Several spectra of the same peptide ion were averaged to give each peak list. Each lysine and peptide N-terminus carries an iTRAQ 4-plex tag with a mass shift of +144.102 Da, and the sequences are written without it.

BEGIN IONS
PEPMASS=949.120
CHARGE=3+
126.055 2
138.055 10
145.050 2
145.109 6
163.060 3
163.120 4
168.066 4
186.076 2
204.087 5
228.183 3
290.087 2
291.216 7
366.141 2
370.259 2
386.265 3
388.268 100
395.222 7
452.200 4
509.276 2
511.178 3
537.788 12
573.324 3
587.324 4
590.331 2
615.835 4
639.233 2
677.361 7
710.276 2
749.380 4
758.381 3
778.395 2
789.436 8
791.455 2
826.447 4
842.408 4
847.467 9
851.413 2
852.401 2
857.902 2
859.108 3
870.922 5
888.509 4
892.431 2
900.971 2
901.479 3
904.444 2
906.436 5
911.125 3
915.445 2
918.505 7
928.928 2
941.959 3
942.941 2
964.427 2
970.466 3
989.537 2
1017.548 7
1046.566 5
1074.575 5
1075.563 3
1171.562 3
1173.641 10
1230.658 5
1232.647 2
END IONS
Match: QKEDVEGVGTS[Phospho]DGEGAAGLSSDPK (confidence 0.75) or QKEDVEGVGT[Phospho]SDGEGAAGLSSDPK (confidence 0.25)
Species: Mus musculus
Interpreted peaks, assuming the first: intact tag at 145.109; y1 at 291.216; y2-H2O at 370.259; y2 at 388.268; b4++ at 395.222; b6++ at 509.276; b7++ at 537.788; b8++ at 587.324; y4 at 590.331; b9++ at 615.835; y5 at 677.361; b12-H3PO4++ at 758.381; b4 at 789.436; y7 at 847.467; b14-H3PO4++ at 851.413; b5 at 888.509; y8-NH3 at 901.479; b16-H3PO4++ at 915.445; y8 at 918.505; b16++ at 964.427; y9 at 989.537; b6 at 1017.548; y10 at 1046.566; b7 at 1074.575; b7 M+1 at 1075.563; b8 at 1173.641; b9 at 1230.658

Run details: Sample from Mus musculus. These are HCD spectra.